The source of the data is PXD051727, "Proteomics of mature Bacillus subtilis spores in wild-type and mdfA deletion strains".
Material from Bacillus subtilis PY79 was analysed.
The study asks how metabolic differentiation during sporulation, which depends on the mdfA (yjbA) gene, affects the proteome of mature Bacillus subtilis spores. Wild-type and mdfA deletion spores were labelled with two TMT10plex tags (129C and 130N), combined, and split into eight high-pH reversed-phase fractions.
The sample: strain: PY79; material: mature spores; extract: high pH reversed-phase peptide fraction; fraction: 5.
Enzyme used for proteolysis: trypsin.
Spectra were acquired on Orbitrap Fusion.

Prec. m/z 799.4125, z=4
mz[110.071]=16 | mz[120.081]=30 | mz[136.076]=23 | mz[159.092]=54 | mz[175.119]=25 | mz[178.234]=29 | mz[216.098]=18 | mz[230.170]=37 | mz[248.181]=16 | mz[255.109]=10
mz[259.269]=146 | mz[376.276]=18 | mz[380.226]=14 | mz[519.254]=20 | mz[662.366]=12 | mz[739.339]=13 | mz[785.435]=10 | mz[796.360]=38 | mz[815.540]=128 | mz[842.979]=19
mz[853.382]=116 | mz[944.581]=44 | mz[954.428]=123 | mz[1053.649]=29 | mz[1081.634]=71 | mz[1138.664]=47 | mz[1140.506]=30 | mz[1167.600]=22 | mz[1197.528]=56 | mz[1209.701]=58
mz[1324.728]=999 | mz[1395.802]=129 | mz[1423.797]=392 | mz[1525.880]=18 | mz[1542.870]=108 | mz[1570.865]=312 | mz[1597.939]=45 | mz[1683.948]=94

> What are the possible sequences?
(tmt)-K(tmt)IDEHGADVFLVNTGWTGGGYGTGER
Posterior probability: 0.99
Close rivals: none

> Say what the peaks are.
m/z 175.119: y(1)
m/z 519.254: y(5)
m/z 739.339: y(7)
m/z 796.360: y(8)
m/z 853.382: y(9)
m/z 954.428: y(10)
m/z 1140.506: y(11)
m/z 1197.528: y(12)
m/z 815.540: b(3)
m/z 944.581: b(4)
m/z 1081.634: b(5)
m/z 1138.664: b(6)
m/z 380.226: b(6)³⁺
m/z 1209.701: b(7)
m/z 1324.728: b(8)
m/z 1423.797: b(9)
m/z 1570.865: b(10)
m/z 1683.948: b(11)
m/z 1053.649: a(5)
m/z 1395.802: a(9)
m/z 1542.870: a(10)
m/z 216.098: NT internal
m/z 110.071: H immonium
m/z 120.081: F immonium
m/z 136.076: Y immonium
m/z 159.092: W immonium
m/z 230.170: intact tag

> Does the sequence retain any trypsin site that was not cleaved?
The chain stayed uncut after K1, which makes 1.

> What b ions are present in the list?
b3, b4, b5, b6, b7, b8, b9, b10 and b11.